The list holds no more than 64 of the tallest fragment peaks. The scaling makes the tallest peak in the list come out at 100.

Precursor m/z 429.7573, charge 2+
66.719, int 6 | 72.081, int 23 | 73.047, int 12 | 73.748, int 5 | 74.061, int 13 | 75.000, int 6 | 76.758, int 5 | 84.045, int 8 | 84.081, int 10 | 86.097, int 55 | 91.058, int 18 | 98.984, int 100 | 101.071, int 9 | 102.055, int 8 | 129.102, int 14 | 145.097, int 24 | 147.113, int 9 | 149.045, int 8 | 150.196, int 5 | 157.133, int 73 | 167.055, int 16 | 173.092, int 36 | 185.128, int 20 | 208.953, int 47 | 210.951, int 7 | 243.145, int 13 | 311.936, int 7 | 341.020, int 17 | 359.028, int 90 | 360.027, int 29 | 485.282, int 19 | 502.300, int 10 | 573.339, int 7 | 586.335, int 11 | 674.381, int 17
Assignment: AITAQQVK
Probability correct: 99%
Mods: none
Molecular formula: C37H67N11O12
Calculated monoisotopic mass: 857.4971 Da
Mass error: +3.5 ppm
Bond coverage: 4 of 7
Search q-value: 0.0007
Source protein: Elongation factor Ts (tsf, A0ABM5LWE4)
Organism: Bacillus atrophaeus
Interpreted peaks: 157.133 a2, 86.097 Imm-L/I, 72.081 Imm-V, 185.128 b2, 674.381 y6, 129.102 y1-H2O, 74.061 Imm-T, 502.300 y4, 84.081 Imm-K-NH3, 147.113 y1, 101.071 Imm-Q, 84.045 Imm-Q-NH3, 573.339 y5

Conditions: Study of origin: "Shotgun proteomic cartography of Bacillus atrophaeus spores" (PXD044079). The material is from Bacillus atrophaeus ATCC 9372. Experimental condition: strain: ATCC 9372; material: spores; extract: SDS-PAGE single band, trypsin digest. Digest: trypsin. Instrument | Q Exactive HF.